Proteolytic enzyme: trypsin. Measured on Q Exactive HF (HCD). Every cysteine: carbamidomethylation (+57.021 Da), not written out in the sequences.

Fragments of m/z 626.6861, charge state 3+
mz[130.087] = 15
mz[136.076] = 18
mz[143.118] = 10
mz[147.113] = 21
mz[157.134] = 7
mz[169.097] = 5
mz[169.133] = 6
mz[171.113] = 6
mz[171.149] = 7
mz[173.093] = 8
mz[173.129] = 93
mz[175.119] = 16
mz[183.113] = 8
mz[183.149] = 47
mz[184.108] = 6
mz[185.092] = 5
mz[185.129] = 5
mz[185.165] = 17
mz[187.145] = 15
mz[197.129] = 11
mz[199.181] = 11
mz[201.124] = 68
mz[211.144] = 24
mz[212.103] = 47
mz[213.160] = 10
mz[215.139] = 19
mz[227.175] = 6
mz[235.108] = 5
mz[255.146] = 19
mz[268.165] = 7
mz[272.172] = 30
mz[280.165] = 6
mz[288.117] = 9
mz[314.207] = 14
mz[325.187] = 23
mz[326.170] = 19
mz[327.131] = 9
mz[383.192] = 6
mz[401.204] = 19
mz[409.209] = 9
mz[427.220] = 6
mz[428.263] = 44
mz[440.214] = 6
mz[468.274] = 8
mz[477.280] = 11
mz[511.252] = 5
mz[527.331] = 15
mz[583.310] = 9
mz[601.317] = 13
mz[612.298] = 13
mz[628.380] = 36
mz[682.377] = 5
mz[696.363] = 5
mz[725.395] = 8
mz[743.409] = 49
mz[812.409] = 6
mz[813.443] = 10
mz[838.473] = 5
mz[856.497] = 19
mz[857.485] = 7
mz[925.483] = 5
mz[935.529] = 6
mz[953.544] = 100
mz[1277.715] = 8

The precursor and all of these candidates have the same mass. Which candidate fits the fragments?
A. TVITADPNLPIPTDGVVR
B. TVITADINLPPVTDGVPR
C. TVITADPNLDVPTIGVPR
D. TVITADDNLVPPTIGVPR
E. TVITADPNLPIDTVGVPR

E
Matches among the b and y ions: 11 for A, 8 for B, 11 for C, 7 for D and 14 for E.

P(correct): 99%
Interpreted peaks: internal VP-CO (169.133) | internal TA (173.093) | a2 (173.129) | y1 (175.119) | b2-H2O (183.113) | internal LP-CO (183.149) | internal PN-CO (184.108) | internal VI-CO (185.165) | internal IT-CO (187.145) | internal VP (197.129) | b2 (201.124) | internal LP (211.144) | internal PN (212.103) | internal VI (213.160) | internal IT (215.139) | y2-NH3 (255.146) | y2 (272.172) | internal TAD (288.117) | b3 (314.207) | internal PNL (325.187) | internal PID (326.170) | internal DPN (327.131) | internal ITAD (401.204) | internal PIDT (427.220) | y4 (428.263) | internal DPNL (440.214) | b5-H2O (468.274) | y9^2 (477.280) | y5 (527.331) | b6-H2O (583.310) | b6 (601.317) | y6 (628.380) | y7-H2O (725.395) | y7 (743.409) | b8 (812.409) | y8-H2O (838.473) | y8 (856.497) | y9-H2O (935.529) | y9 (953.544) | y12 (1277.715)